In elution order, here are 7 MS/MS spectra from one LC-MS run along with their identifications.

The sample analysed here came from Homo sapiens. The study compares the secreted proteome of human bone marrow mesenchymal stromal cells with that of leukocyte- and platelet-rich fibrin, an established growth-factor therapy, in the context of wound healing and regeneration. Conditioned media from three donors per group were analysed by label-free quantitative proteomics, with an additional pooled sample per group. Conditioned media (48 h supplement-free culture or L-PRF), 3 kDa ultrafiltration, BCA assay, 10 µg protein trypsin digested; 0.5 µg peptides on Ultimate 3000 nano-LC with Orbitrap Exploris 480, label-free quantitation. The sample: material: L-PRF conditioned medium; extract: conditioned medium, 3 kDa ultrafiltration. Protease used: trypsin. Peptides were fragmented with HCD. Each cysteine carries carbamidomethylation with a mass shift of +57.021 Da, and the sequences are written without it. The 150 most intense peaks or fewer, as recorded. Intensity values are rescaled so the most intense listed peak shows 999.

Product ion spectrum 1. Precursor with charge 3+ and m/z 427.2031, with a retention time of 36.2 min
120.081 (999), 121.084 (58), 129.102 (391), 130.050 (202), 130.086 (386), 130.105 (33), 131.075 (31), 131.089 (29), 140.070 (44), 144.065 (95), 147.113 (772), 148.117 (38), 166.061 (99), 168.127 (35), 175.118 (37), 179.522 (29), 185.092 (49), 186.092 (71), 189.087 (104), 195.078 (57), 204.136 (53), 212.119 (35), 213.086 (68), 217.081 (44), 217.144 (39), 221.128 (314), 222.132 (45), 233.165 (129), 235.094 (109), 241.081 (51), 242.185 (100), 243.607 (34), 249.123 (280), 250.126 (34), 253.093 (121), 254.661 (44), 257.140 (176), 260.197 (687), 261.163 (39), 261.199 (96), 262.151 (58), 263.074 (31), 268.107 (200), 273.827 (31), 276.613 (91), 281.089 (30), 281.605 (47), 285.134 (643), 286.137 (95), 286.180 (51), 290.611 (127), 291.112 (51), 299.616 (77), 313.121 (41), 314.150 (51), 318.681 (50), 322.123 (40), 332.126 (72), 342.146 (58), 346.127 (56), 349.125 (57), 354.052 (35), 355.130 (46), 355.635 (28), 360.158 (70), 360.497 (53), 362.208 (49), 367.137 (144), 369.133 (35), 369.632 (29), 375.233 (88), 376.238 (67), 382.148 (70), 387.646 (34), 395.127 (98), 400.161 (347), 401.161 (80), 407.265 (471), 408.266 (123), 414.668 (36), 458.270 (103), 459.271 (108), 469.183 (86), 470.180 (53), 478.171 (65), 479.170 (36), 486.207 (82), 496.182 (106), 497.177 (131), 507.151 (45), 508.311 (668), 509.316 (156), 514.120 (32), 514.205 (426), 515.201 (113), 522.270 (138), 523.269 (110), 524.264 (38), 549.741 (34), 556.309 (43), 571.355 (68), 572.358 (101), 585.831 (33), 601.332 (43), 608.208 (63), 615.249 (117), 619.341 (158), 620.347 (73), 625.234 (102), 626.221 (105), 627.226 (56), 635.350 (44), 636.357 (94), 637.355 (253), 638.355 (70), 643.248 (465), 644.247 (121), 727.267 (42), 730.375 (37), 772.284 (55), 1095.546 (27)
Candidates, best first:
  FHDNEETFLK | 99%
Formula: C58H82N14O19
Precursor error: -0.5 ppm
Order not fixed by the main ion series: F1-H2
Peak labels: 120.081 (imm F); 121.084 (imm F isotope); 129.102 (y1-H2O); 130.086 (y1-NH3); 130.105 (y1-H2O isotope); 131.089 (y1-NH3 isotope); 147.113 (y1); 148.117 (y1 isotope); 204.136 (y3 2+); 221.128 (int. TF-CO); 222.132 (int. TF-CO isotope); 242.185 (y2-H2O); 249.123 (int. TF); 250.126 (int. TF isotope); 253.093 (int. HD); 254.661 (y4 2+); 257.140 (a2); 260.197 (y2); 261.199 (y2 isotope); 285.134 (b2); 286.137 (b2 isotope); 313.121 (b5-H2O 2+); 322.123 (b5 2+); 362.208 (int. TFL); 367.137 (int. HDN); 382.148 (b3-H2O); 400.161 (b3); 401.161 (b3 isotope); 407.265 (y3); 408.266 (y3 isotope); 486.207 (a4); 497.177 (b4-NH3); 508.311 (y4); 509.316 (y4 isotope); 514.205 (b4); 615.249 (a5); 619.341 (y5-H2O); 620.347 (y5-H2O isotope); 625.234 (b5-H2O); 626.221 (b5-NH3); 627.226 (b5-NH3 isotope); 637.355 (y5); 638.355 (y5 isotope); 643.248 (b5); 644.247 (b5 isotope); 772.284 (b6)

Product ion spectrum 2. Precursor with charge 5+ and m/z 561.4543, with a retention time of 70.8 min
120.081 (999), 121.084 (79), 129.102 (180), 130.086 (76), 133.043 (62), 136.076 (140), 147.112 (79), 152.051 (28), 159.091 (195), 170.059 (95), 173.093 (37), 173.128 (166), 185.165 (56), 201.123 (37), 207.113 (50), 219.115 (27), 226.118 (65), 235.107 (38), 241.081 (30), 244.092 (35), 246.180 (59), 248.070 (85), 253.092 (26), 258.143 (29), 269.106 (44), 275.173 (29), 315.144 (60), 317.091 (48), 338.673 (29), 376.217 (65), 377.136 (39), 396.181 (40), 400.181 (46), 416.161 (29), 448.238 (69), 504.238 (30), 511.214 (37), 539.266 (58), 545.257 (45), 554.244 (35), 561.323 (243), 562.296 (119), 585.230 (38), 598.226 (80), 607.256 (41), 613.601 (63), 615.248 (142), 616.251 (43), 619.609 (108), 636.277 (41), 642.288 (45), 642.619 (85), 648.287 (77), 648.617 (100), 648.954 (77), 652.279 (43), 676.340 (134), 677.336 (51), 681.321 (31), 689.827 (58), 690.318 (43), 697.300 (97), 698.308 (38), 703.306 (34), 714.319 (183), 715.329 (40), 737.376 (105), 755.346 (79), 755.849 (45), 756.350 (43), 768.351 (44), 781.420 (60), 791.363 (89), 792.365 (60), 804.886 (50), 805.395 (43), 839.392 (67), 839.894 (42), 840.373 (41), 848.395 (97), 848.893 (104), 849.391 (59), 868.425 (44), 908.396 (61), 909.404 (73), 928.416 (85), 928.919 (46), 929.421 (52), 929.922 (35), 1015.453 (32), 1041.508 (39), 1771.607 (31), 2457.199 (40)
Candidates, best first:
  WQEGNVFSCSVMHEALHN[+0.9840]HYTQK | 99%
Formula: C122H175N35O38S2
Precursor error: +2.6 ppm
Order not fixed by the main ion series: W1-Q2, E3-G4, S8-C9, H13-A15, H19-Y20
Peak labels: 120.081 (imm F); 121.084 (imm F isotope); 129.102 (y1-H2O); 130.086 (y1-NH3); 133.043 (imm C(cam)); 136.076 (imm Y); 147.112 (y1); 159.091 (imm W); 207.113 (int. FS-CO); 226.118 (y5 3+); 235.107 (int. FS); 248.070 (int. SC); 253.092 (int. HN[+0.9840]); 258.143 (y2-NH3); 269.106 (int. MH); 275.173 (y2); 315.144 (b2); 338.673 (y5 2+); 376.217 (y3); 400.181 (int. EGNV); 598.226 (b5-NH3); 615.248 (b5); 616.251 (b5 isotope); 648.287 (y16 3+); 648.617 (y16 3+ isotope); 648.954 (y16 3+ 2nd isotope); 676.340 (y5); 689.827 (y11 2+); 714.319 (b6); 715.329 (b6 isotope); 755.346 (y12 2+); 755.849 (y12 2+ isotope); 756.350 (y12 2+ 2nd isotope); 768.351 (y19 3+); 791.363 (y6); 792.365 (y6 isotope); 804.886 (y13 2+); 839.392 (y14-H2O 2+); 839.894 (y14-H2O 2+ isotope); 848.395 (y14 2+); 848.893 (y14 2+ isotope); 849.391 (y14 2+ 2nd isotope); 928.416 (y7); 929.421 (y7 isotope); 1041.508 (y8)

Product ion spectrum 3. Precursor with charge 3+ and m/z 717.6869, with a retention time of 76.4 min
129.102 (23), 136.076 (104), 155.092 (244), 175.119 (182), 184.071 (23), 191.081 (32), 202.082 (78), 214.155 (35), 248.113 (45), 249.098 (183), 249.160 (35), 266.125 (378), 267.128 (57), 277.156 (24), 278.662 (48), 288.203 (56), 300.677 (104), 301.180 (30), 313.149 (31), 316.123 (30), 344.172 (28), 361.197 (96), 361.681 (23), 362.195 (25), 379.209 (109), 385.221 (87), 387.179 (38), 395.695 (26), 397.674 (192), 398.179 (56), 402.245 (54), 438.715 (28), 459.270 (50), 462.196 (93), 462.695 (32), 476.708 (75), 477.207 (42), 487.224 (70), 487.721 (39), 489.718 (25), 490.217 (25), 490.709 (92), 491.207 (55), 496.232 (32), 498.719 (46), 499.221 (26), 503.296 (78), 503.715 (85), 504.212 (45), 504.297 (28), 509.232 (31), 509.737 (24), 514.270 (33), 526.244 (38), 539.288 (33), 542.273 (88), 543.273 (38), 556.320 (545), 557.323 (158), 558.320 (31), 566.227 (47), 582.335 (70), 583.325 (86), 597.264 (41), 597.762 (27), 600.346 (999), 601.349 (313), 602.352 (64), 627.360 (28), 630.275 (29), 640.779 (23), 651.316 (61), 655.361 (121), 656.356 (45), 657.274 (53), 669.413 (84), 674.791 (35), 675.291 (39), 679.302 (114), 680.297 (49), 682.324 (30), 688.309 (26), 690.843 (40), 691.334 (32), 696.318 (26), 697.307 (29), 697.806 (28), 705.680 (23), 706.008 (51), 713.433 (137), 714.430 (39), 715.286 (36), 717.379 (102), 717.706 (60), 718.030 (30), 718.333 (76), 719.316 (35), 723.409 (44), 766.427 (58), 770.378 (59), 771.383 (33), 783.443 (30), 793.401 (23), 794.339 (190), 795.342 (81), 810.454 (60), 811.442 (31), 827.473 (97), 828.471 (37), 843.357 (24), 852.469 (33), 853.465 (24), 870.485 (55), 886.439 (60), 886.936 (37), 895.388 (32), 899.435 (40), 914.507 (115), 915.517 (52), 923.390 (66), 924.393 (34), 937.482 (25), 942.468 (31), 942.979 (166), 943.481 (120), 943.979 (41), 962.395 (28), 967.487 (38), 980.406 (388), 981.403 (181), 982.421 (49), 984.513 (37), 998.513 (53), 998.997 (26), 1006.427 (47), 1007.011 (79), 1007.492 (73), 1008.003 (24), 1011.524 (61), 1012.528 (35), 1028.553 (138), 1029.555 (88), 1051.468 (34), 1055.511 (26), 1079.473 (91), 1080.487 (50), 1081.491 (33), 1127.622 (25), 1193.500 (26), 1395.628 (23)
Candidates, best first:
  HQLYIDETVNSNIPTNLR with an aluminium ion in place of three protons (+23.958 Da) (unlocalised) | 90%
Peak labels: 136.076 (imm Y); 175.119 (y1); 184.071 (int. NS-H2O); 202.082 (int. NS); 248.113 (b2-H2O); 249.098 (b2-NH3); 249.160 (int. LY-CO); 266.125 (b2); 267.128 (b2 isotope); 277.156 (int. LY); 288.203 (y2); 300.677 (y5 2+); 301.180 (y5 2+ isotope); 313.149 (int. PTN); 316.123 (int. NSN); 361.197 (b3-H2O); 379.209 (b3); 385.221 (y3-NH3); 402.245 (y3); 462.196 (b7 2+); 462.695 (b7 2+ isotope); 503.296 (y4); 503.715 (b8-H2O 2+); 504.212 (b8-H2O 2+ isotope); 504.297 (y4 isotope); 542.273 (b4); 543.273 (b4 isotope); 582.335 (y5-H2O); 583.325 (y5-NH3); 600.346 (y5); 601.349 (y5 isotope); 602.352 (y5 2nd isotope); 627.360 (a5); 655.361 (b5); 682.324 (y12-H2O 2+); 691.334 (y12 2+); 713.433 (y6); 714.430 (y6 isotope); 770.378 (b6); 771.383 (b6 isotope); 810.454 (y7-NH3); 827.473 (y7); 828.471 (y7 isotope); 895.388 (a7); 914.507 (y8); 915.517 (y8 isotope); 923.390 (b7); 924.393 (b7 isotope); 1006.427 (b8-H2O); 1007.492 (y17 2+); 1011.524 (y9-NH3); 1012.528 (y9-NH3 isotope); 1028.553 (y9); 1029.555 (y9 isotope); 1127.622 (y10)

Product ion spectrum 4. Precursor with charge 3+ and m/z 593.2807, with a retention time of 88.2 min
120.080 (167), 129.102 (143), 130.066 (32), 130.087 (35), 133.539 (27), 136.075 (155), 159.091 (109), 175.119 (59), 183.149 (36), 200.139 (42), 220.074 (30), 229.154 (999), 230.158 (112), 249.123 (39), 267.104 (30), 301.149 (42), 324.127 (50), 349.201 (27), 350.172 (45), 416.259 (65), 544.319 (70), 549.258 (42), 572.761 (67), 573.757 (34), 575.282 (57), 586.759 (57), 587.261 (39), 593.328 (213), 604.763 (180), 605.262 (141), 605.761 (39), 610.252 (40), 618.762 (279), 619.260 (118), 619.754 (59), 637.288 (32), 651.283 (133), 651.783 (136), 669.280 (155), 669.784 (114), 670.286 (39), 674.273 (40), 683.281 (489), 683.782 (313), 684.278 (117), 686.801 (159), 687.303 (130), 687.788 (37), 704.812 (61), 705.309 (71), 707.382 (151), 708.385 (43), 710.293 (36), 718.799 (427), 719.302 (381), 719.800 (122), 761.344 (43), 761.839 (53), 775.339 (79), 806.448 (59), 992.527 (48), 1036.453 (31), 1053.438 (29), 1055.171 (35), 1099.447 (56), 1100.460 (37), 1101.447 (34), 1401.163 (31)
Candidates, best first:
  KGDTFSCM[+15.9949]VGHEALPL | 85%
Formula: C76H120N20O25S2
Precursor error: +1.6 ppm
Order not fixed by the main ion series: K1-D3, T4-F5, S6-G10, P15-L16
Peak labels: 120.080 (imm F); 229.154 (y2); 230.158 (y2 isotope); 249.123 (int. TF); 301.149 (b3); 324.127 (int. GHE); 549.258 (b5); 610.252 (b11-NH3 2+); 618.762 (b11 2+); 619.260 (b11 2+ isotope); 674.273 (b12-H2O 2+); 683.281 (b12 2+); 683.782 (b12 2+ isotope); 684.278 (b12 2+ 2nd isotope); 710.293 (b13-NH3 2+); 718.799 (b13 2+); 719.302 (b13 2+ isotope); 719.800 (b13 2+ 2nd isotope); 775.339 (b14 2+); 1099.447 (b10); 1100.460 (b10 isotope)

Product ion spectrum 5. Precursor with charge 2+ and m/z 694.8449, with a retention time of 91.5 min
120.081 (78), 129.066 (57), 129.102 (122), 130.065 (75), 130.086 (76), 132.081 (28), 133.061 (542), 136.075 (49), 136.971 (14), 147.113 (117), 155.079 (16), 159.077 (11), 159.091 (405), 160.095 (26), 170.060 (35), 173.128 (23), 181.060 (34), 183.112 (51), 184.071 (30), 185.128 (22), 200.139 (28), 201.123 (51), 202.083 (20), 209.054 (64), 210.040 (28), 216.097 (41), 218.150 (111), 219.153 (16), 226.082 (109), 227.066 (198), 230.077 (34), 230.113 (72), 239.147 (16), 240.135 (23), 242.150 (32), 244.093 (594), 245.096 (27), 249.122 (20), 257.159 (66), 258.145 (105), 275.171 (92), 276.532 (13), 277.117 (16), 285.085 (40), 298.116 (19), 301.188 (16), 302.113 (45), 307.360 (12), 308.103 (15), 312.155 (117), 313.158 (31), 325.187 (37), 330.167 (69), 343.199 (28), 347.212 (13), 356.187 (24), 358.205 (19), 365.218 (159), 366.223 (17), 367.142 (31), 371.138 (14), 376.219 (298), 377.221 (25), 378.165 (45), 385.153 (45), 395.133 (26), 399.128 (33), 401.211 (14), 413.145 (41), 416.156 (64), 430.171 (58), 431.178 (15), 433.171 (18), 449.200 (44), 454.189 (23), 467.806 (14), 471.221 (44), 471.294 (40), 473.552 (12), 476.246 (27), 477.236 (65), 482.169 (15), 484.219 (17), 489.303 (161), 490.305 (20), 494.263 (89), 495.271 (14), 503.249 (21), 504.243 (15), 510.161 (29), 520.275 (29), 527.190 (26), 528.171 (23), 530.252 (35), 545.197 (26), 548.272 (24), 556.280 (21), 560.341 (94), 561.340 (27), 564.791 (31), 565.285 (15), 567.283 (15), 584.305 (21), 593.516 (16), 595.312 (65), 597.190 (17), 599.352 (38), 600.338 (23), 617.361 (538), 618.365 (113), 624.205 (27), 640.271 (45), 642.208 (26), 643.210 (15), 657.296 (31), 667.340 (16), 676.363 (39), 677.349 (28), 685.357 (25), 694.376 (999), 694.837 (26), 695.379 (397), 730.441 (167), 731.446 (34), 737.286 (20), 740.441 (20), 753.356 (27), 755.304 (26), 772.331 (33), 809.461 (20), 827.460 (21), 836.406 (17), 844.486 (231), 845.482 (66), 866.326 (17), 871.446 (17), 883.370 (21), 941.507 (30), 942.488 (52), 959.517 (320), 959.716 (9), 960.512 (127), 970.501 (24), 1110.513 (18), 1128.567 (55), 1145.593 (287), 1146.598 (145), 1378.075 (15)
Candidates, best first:
  DQWDNLGALTQK | 99%
Formula: C60H93N17O21
Precursor error: +1.5 ppm
Order not fixed by the main ion series: D1-Q2
Peak labels: 129.066 (int. GA); 129.102 (y1-H2O); 130.086 (y1-NH3); 147.113 (y1); 159.091 (imm W); 160.095 (imm W isotope); 185.128 (int. AL); 202.083 (int. DN-CO); 216.097 (a2); 226.082 (b2-H2O); 227.066 (b2-NH3); 230.077 (int. DN); 230.113 (int. TQ); 242.150 (int. LGA); 244.093 (b2); 245.096 (b2 isotope); 257.159 (y2-H2O); 258.145 (y2-NH3); 275.171 (y2); 302.113 (int. WD); 325.187 (int. LTQ-H2O); 343.199 (int. LTQ); 358.205 (y3-H2O); 376.219 (y3); 377.221 (y3 isotope); 413.145 (b3-NH3); 416.156 (int. WDN); 430.171 (b3); 431.178 (b3 isotope); 471.294 (y4-H2O); 489.303 (y4); 490.305 (y4 isotope); 527.190 (b4-H2O); 528.171 (b4-NH3); 545.197 (b4); 560.341 (y5); 561.340 (y5 isotope); 564.791 (y10-NH3 2+); 599.352 (y6-H2O); 600.338 (y6-NH3); 617.361 (y6); 618.365 (y6 isotope); 730.441 (y7); 731.446 (y7 isotope); 755.304 (b6-NH3); 772.331 (b6); 827.460 (y8-NH3); 844.486 (y8); 845.482 (y8 isotope); 941.507 (y9-H2O); 942.488 (y9-NH3); 959.517 (y9); 960.512 (y9 isotope); 1128.567 (y10-NH3); 1145.593 (y10); 1146.598 (y10 isotope)

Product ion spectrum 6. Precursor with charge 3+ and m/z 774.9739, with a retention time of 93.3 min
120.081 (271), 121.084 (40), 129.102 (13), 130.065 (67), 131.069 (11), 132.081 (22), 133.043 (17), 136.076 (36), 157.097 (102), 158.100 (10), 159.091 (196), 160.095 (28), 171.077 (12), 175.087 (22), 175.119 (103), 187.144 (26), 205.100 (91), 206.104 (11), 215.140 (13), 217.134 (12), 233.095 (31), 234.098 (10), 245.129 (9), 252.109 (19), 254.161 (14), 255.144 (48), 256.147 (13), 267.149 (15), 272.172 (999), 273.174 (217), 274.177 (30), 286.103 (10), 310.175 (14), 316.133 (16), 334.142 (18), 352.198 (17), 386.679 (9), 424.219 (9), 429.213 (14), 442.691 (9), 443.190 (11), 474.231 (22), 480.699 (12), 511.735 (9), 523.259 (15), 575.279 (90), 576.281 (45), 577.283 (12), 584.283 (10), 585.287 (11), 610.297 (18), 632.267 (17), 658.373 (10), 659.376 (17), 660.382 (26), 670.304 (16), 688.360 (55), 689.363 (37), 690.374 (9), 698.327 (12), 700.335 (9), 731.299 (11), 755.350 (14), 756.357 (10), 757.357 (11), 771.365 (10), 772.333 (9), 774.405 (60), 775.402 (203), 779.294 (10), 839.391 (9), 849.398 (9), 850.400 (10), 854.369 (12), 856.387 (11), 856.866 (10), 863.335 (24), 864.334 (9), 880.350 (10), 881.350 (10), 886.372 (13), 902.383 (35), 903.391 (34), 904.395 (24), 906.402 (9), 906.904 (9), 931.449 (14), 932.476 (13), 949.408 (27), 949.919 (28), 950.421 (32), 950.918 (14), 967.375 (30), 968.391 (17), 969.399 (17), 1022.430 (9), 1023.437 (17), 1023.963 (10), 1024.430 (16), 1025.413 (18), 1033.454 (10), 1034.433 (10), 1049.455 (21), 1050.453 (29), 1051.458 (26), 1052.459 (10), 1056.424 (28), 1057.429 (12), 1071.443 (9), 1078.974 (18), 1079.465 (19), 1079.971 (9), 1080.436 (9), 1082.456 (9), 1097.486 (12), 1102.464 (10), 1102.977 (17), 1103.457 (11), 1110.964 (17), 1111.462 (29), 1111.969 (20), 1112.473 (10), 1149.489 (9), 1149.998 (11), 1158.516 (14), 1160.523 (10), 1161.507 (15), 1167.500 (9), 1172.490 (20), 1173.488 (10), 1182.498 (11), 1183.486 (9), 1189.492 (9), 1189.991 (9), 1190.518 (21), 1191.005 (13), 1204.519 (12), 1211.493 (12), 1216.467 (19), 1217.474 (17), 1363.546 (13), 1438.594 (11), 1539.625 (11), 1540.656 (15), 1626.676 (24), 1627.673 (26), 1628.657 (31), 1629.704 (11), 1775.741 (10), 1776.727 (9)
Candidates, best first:
  ACKDSDWPFCSDEDWNYK | 95%
Formula: C101H135N25O35S2
Precursor error: +0.2 ppm
Order not fixed by the main ion series: A1-S5, D6-W7, E13-D14, Y17-K18
Peak labels: 120.081 (imm F); 121.084 (imm F isotope); 129.102 (y1-H2O); 133.043 (imm C(cam)); 136.076 (imm Y); 159.091 (imm W); 160.095 (imm W isotope); 310.175 (y2); 424.219 (y3); 480.699 (b8 2+); 610.297 (y4); 854.369 (y6); 863.335 (b7); 864.334 (b7 isotope); 881.350 (y13 2+); 969.399 (y7); 1056.424 (y8); 1057.429 (y8 isotope); 1216.467 (y9); 1217.474 (y9 isotope); 1363.546 (y10); 1628.657 (y12-H2O)

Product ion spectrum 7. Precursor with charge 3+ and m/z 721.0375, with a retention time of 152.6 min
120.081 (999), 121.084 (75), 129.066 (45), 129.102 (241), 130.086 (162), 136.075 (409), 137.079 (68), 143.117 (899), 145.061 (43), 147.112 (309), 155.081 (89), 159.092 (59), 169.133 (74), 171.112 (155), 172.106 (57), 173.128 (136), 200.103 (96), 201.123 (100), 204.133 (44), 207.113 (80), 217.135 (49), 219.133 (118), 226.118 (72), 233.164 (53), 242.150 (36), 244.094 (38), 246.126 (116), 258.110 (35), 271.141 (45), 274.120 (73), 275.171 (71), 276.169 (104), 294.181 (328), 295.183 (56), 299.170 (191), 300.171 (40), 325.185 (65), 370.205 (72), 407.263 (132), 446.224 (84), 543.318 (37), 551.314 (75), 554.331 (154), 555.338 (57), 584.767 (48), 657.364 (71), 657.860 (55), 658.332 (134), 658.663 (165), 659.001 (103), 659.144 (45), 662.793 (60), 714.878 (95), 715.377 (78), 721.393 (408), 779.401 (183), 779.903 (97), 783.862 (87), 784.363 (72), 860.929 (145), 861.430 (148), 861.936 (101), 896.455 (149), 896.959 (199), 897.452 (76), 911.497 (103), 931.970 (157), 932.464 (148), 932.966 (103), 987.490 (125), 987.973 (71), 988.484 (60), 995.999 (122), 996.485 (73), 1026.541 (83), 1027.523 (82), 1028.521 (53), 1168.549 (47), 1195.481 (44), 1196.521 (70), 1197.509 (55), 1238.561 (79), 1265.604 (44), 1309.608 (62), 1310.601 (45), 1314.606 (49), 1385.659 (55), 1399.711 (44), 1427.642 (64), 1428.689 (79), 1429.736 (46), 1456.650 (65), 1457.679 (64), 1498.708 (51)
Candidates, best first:
  GIQAAYEDFDRDLIFLFK | 99%
Formula: C102H149N23O29
Precursor error: +0.7 ppm
Order not fixed by the main ion series: G1-I2, F9-I14
Peak labels: 120.081 (imm F); 121.084 (imm F isotope); 129.102 (y1-H2O); 130.086 (y1-NH3); 136.075 (imm Y); 137.079 (imm Y isotope); 143.117 (a2); 147.112 (y1); 171.112 (b2); 172.106 (int. QA-CO); 200.103 (int. QA); 204.133 (y3 2+); 242.150 (int. IQ); 271.141 (int. QAA); 276.169 (y2-H2O); 294.181 (y2); 295.183 (y2 isotope); 299.170 (b3); 300.171 (b3 isotope); 370.205 (b4); 407.263 (y3); 554.331 (y4); 555.338 (y4 isotope); 657.364 (y10 2+); 657.860 (y10 2+ isotope); 714.878 (y11 2+); 715.377 (y11 2+ isotope); 779.401 (y12 2+); 779.903 (y12 2+ isotope); 860.929 (y13 2+); 861.430 (y13 2+ isotope); 861.936 (y13 2+ 2nd isotope); 896.455 (y14 2+); 896.959 (y14 2+ isotope); 931.970 (y15 2+); 932.464 (y15 2+ isotope); 932.966 (y15 2+ 2nd isotope); 987.490 (y16-NH3 2+); 995.999 (y16 2+)